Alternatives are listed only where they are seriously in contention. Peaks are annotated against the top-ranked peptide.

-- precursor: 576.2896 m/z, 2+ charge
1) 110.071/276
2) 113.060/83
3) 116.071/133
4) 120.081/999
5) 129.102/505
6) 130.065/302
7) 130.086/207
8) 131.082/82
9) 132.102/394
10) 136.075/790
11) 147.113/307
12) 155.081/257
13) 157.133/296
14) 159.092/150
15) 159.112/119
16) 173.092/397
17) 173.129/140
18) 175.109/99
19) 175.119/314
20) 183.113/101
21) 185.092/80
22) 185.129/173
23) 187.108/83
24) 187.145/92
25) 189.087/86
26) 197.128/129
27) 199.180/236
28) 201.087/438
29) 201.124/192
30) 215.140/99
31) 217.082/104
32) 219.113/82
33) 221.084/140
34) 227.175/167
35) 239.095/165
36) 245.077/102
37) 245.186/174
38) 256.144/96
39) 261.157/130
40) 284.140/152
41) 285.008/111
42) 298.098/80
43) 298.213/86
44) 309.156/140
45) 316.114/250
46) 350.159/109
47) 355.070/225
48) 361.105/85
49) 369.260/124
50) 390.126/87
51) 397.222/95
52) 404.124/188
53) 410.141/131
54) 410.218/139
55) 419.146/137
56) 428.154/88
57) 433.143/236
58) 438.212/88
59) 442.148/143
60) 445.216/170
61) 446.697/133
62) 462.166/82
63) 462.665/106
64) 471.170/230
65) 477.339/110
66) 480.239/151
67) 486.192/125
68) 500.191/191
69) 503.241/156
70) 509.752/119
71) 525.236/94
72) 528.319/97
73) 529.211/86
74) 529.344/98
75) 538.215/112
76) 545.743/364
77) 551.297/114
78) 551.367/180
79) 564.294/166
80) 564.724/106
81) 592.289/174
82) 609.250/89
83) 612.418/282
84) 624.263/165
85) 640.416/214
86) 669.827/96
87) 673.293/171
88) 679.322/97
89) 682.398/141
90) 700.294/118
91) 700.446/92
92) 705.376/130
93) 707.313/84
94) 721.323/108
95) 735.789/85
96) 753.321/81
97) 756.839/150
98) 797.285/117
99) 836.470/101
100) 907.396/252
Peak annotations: {"132.102": "y1", "245.186": "y2", "528.319": "y4", "682.398": "y6", "836.470": "y8", "201.087": "b2", "316.114": "b3", "624.263": "b7", "721.323": "b8", "907.396": "b9", "227.175": "y2-H2O", "298.098": "b3-H2O", "173.092": "a2", "159.092": "Imm-W"}
Call: AEDPGPGPWLL
Confidence: 0.99
Alternative assignments: none
Modified residues: none; Formula: C54H78N12O16; Matched intensity: 17%; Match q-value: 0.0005; Measured neutral mass: 1150.565 Da; Residues the ladder does not order: A1-E2, P4-G5, P6-G7

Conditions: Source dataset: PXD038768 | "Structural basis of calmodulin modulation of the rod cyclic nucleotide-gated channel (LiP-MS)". The sample originates from Bos taurus. Recorded for this sample: material: rod outer segment membranes. Enzyme: trypsin. Run on Orbitrap Exploris 480, fragmented with HCD.